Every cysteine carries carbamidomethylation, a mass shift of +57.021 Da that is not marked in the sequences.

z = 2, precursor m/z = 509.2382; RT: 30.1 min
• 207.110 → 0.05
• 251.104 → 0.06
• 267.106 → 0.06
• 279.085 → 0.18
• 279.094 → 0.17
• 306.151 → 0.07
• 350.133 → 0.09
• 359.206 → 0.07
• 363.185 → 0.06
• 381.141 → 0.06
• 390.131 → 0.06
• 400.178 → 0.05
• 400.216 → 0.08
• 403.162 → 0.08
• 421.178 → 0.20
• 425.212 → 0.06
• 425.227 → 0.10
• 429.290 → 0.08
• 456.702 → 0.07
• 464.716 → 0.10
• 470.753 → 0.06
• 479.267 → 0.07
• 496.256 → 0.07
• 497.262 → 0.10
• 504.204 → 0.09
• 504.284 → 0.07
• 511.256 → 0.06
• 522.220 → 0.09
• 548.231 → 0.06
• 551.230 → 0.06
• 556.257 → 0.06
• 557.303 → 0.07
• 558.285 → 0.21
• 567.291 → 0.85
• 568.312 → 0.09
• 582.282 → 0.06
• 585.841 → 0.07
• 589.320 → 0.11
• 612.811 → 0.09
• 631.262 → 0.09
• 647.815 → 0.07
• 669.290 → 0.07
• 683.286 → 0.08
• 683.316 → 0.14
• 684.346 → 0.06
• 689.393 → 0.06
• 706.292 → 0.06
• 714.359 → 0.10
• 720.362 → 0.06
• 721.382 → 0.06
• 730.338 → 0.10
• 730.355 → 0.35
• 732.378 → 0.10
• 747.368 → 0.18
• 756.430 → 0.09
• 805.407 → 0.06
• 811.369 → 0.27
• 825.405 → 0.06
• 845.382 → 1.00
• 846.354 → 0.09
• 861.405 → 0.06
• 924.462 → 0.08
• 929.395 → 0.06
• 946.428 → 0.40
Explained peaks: 496.256 is y4, 567.291 is y5 +A, 730.355 is y6 +Y, 845.382 is y7 +D, 946.428 is y8 +T, 522.220 is b5, 929.395 is y8-17, 464.716 is y8-18^2+, 504.204 is b5-18, 350.133 is DYA internal
First choice: ATDYAAFMK - very strong, 99%
Modified residues: none
Precursor mass error: -1.8 ppm
Explained intensity: 39%
Bonds covered: 5 of 8
From protein: Chitooligosaccharide deacetylase (CCNA_01180, A0A0H3C7H9)
Organism: Caulobacter vibrioides
Neutral mass: 1016.462 Da

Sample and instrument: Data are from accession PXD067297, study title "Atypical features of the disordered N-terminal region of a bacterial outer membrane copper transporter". Sample: Caulobacter vibrioides NA1000. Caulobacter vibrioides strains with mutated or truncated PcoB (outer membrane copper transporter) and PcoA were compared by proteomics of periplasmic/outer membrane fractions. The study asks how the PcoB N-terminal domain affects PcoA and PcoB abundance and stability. Sample conditions: strain: NA1000; medium: PYE. Proteins were subjected to digestion with trypsin. Instrument of acquisition: timsTOF Pro.